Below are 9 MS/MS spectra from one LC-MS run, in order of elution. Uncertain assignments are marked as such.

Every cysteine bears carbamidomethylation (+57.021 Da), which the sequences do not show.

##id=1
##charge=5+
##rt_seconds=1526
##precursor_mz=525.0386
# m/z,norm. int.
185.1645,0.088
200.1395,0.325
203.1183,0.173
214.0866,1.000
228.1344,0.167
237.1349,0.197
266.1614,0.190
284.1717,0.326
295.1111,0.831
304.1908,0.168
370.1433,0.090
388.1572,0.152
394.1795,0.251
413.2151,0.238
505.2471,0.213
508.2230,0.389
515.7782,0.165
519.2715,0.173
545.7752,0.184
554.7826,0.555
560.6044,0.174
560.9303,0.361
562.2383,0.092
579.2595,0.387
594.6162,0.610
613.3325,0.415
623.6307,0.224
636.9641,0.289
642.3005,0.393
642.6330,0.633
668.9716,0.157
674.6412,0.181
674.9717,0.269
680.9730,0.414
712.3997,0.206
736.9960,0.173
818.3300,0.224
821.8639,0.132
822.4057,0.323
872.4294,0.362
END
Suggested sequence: FM(ox)VNADGSTGERN(deam)DVHCVSIEHK at M+2
Estimated probability: 0.80
Could also be: FM(ox)VN(deam)ADGSTGERNDVHCVSIEHK at M+2 0.10
Peak annotations, assuming the first:
237.1349	int(VH)
266.1614	y2-H2O
284.1717	y2
295.1111	b2
394.1795	b3
413.2151	y3
505.2471	y8^2
508.2230	b4
545.7752	y9-H2O^2
554.7826	y9^2
560.9303	y14^3
562.2383	b5-NH3
579.2595	b5
594.6162	y15^3
613.3325	y5
642.6330	y17^3
680.9730	y18^3
712.3997	y6
872.4294	y7

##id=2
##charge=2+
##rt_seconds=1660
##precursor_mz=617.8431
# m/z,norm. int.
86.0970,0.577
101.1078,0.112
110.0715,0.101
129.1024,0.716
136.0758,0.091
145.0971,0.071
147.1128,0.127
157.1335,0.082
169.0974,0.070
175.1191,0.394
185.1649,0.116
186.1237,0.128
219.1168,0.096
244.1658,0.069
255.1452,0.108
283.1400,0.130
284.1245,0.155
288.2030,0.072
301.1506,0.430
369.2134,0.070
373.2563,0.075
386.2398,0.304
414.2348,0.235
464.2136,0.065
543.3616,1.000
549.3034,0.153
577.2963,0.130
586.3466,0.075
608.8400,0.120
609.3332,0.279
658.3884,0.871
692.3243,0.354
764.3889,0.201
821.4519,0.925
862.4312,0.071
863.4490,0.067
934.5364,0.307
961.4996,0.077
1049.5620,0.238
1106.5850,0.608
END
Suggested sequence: KGDIYN(deam)AVVVR
Estimated probability: 0.99
Modified residues: deamidation on N6 | Chemical formula: C55H91N15O17 | Bonds covered: 9 of 10 | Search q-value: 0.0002
Peak annotations:
86.0970	immonium L/I
101.1078	a1
136.0758	immonium Y
169.0974	b2-NH3
175.1191	y1
186.1237	b2
283.1400	b3-H2O
284.1245	b3-NH3
301.1506	b3
373.2563	y3
386.2398	a4
414.2348	b4
543.3616	y5
549.3034	a5
577.2963	b5
608.8400	prec-H2O^2
609.3332	prec-NH3^2
658.3884	y6
692.3243	b6
821.4519	y7
862.4312	b8
934.5364	y8
961.4996	b9
1049.5620	y9
1106.5850	y10

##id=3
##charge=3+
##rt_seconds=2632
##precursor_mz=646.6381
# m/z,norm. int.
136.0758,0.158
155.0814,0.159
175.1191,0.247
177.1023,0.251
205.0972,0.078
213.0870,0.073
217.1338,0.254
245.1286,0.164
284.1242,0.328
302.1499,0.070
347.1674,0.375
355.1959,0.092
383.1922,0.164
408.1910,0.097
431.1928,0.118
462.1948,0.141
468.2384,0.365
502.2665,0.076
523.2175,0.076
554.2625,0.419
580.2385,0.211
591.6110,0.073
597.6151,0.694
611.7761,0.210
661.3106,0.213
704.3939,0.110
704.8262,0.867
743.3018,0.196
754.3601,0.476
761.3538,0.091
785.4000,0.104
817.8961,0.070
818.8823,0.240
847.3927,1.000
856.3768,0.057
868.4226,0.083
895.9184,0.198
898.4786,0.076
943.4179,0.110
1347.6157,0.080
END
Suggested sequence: FPGEVSVDGDAFRVN(deam)GDR
Estimated probability: 0.99
Modified residues: deamidation on N15 | Chemical formula: C83H124N24O30 | Bonds covered: 12 of 17 | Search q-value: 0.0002
Peak annotations:
155.0814	int(PG)
175.1191	y1
217.1338	a2
245.1286	b2
284.1242	int(PGE)
302.1499	b3
347.1674	y3
383.1922	int(PGEV)
431.1928	b4
462.1948	y4
468.2384	y8^2
554.2625	y10^2
597.6151	y17^3
611.7761	y11^2
661.3106	y12^2
704.8262	y13^2
754.3601	y14^2
818.8823	y15^2
847.3927	y16^2
895.9184	y17^2

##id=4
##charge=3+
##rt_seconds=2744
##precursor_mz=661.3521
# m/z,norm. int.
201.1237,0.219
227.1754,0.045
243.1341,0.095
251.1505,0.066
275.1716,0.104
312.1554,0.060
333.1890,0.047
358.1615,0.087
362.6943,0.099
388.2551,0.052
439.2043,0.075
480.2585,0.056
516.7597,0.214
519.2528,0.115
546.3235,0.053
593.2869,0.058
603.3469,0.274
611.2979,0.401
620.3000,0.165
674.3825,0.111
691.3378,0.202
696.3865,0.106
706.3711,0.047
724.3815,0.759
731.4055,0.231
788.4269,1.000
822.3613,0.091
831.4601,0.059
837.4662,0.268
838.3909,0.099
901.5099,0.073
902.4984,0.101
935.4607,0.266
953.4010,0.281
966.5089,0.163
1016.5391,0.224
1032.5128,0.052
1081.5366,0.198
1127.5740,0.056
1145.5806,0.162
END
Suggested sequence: HLGATMIIEN(deam)LGGAGGTIGAK
Estimated probability: 0.99
Modified residues: deamidation on N10 | Chemical formula: C85H144N24O28S | Bonds covered: 14 of 20 | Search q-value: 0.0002
Peak annotations:
201.1237	y2-NH3
227.1754	int(II)
243.1341	int(IE)
251.1505	b2
275.1716	y3
358.1615	int(IEN(deam))
362.6943	b7^2
388.2551	y4
480.2585	b5
546.3235	y6
593.2869	b6-H2O
603.3469	y7
611.2979	b6
674.3825	y8
696.3865	a7
706.3711	b7-H2O
724.3815	b7
731.4055	y9
788.4269	y10
837.4662	b8
901.5099	y11
966.5089	b9
1016.5391	y12
1081.5366	b10
1127.5740	y13-H2O
1145.5806	y13

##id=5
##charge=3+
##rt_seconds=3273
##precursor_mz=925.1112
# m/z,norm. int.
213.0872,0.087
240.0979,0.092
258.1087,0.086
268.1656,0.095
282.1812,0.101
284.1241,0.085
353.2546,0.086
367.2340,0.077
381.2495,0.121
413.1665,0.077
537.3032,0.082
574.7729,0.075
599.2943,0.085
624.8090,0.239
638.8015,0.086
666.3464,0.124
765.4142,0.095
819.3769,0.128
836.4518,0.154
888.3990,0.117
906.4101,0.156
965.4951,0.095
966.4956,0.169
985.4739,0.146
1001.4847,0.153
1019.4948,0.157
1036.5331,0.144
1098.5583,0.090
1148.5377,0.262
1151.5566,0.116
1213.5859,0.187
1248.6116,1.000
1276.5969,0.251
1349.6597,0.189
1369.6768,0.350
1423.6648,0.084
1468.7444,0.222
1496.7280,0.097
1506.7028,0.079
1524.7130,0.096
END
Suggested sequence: VQAHYGYSIEQFTPDAEAVENYLK at M+1
Estimated probability: 0.99
Modified residues: none | Chemical formula: C126H182N30O41 | Bonds covered: 15 of 23 | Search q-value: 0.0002
Peak annotations:
213.0872	int(PD)
240.0979	int(EQ-H2O)
258.1087	int(EQ)
284.1241	int(PDA)
413.1665	int(PDAE)
537.3032	y4
574.7729	b10^2
599.2943	b5
624.8090	y11^2
638.8015	b11^2
666.3464	y5
765.4142	y6
819.3769	b7
836.4518	y7
888.3990	b8-H2O
906.4101	b8
965.4951	y8
966.4956	y8 isotope
1001.4847	b9-H2O
1019.4948	b9
1036.5331	y9
1148.5377	b10
1151.5566	y10
1248.6116	y11
1276.5969	b11
1349.6597	y12
1423.6648	b12
1496.7280	y13
1506.7028	b13-H2O
1524.7130	b13

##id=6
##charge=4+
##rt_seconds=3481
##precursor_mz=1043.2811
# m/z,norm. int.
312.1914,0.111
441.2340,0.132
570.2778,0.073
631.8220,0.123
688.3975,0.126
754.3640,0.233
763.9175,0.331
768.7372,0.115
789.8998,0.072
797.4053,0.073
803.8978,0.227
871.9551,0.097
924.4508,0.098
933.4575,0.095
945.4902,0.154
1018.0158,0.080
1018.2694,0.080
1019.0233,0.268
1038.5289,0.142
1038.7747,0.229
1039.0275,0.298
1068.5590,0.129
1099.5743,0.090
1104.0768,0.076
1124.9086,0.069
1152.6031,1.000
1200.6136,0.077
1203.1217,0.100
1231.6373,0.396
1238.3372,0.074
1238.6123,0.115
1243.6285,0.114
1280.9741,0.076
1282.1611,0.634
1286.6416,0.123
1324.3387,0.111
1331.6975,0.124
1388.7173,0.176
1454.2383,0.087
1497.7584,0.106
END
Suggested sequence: TPLEENLALGHSMNVTGTPAVFFTDGTRIPGAADVATLER at M+1
Estimated probability: 0.98
Modified residues: none | Chemical formula: C182H290N50O60S | Bonds covered: 20 of 39 | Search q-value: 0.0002
Peak annotations:
312.1914	b3
441.2340	b4
570.2778	b5
631.8220	b12^2
688.3975	y6
754.3640	b14^2
763.9175	y15^2
768.7372	y22^3
797.4053	b7
803.8978	b15^2
871.9551	y17^2
924.4508	b18-H2O^2
933.4575	b18^2
1019.0233	y19^2
1038.7747	prec-NH3^4
1039.0275	prec-NH3^4 isotope
1068.5590	y20^2
1099.5743	y11
1104.0768	y21^2
1124.9086	y33^3
1152.6031	y22^2
1200.6136	y35^3
1203.1217	y23^2
1231.6373	y24^2
1243.6285	y36^3
1282.1611	y25^2
1286.6416	y37^3
1324.3387	y38^3
1331.6975	y26^2
1388.7173	y27^2
1454.2383	y28^2
1497.7584	y29^2

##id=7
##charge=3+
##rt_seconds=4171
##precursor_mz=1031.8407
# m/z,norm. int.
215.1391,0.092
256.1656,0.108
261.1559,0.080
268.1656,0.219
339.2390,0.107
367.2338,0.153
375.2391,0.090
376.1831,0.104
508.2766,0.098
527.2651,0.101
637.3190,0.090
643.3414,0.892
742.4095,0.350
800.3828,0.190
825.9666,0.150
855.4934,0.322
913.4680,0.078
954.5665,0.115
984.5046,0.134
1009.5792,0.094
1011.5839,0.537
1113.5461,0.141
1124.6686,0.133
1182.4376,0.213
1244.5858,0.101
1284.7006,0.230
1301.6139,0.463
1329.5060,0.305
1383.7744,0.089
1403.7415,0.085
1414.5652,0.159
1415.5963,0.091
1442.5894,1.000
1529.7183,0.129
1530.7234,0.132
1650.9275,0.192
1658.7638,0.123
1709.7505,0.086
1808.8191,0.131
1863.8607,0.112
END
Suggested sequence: RDGYAMDDEEFLPGLVCIGVLVPAVDGGK at M+1
Estimated probability: 0.90
Modified residues: only the fixed ones | Chemical formula: C136H214N34O44S2 | Bonds covered: 13 of 28 | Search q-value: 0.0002
Peak annotations:
261.1559	y3
268.1656	int(LPG)
367.2338	int(PGLV)
376.1831	y4
527.2651	int(PGLVC)
643.3414	y7
742.4095	y8
825.9666	y17^2
855.4934	y9
954.5665	y10
1011.5839	y11
1124.6686	y12
1182.4376	b10
1284.7006	y13
1329.5060	b11
1383.7744	y14
1442.5894	b12
1650.9275	y17
1709.7505	b15
1808.8191	b16

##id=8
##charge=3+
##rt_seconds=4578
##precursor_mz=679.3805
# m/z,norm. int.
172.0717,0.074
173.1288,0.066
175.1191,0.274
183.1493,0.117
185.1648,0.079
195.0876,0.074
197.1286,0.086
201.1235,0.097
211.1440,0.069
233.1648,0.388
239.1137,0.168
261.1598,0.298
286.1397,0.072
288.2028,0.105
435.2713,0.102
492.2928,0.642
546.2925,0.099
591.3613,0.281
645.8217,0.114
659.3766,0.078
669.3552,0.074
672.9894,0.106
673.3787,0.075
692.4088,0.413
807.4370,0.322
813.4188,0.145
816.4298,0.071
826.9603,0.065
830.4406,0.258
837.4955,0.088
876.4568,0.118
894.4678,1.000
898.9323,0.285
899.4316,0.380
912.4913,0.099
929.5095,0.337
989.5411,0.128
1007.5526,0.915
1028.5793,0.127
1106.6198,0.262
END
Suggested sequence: LFLDGLGNVVLSDTVGFIR at M+1
Estimated probability: 0.99
Modified residues: none | Chemical formula: C94H151N23O27 | Bonds covered: 14 of 18 | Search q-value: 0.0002
Peak annotations:
172.0717	int(GN)
173.1288	int(LS-CO)
175.1191	y1
201.1235	int(LS)
233.1648	a2
261.1598	b2
286.1397	int(LDG)
288.2028	y2
435.2713	y3
492.2928	y4
546.2925	b5
591.3613	y5
659.3766	b6
692.4088	y6
807.4370	y7
813.4188	b8-NH3
830.4406	b8
876.4568	y8-H2O
894.4678	y8
912.4913	b9-NH3
929.5095	b9
989.5411	y9-H2O
1007.5526	y9
1028.5793	b10
1106.6198	y10

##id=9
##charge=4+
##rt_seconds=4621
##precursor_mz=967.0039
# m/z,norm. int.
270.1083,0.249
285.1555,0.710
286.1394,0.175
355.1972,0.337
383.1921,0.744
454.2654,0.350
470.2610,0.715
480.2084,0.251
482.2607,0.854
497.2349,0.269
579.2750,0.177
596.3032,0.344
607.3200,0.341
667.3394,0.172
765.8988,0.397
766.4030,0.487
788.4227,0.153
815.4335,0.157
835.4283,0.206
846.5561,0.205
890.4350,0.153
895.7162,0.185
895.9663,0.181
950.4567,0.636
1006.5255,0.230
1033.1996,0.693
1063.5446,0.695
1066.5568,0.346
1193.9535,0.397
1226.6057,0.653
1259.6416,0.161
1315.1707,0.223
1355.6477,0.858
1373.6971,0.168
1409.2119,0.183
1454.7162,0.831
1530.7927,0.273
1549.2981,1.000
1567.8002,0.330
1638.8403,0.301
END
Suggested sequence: AVNPDGLVPALADGEHVLQQSLAIVEYLDEVHPEPK at M+2
Estimated probability: 0.90
Modified residues: none | Chemical formula: C173H272N44O56 | Bonds covered: 15 of 35 | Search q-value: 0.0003
Peak annotations:
270.1083	int(PDG)
285.1555	b3
286.1394	int(DGL)
355.1972	y3-H2O
383.1921	int(PDGL)
470.2610	y4
480.2084	b5-NH3
482.2607	int(PDGLV)
497.2349	b5
607.3200	y5
667.3394	b7
766.4030	b8
815.4335	y21^3
835.4283	y7
950.4567	y8
1033.1996	y28^3
1063.5446	y9
1226.6057	y10
1355.6477	y11
1454.7162	y12
1549.2981	y28^2
1567.8002	y13
1638.8403	y14

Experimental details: The sample under study is from Cupriavidus necator H16. The study asks how the chemolithoautotroph Cupriavidus necator H16 allocates its proteome across growth conditions. Cells were grown in chemostats limited by fructose, formate, succinate or ammonium, with the dilution (growth) rate raised stepwise from 0.05 to 0.25 per hour. Steady-state proteomes were quantified label-free and used to constrain a resource balance analysis model. Cleaved with trypsin. Setup: Q Exactive HF, HCD.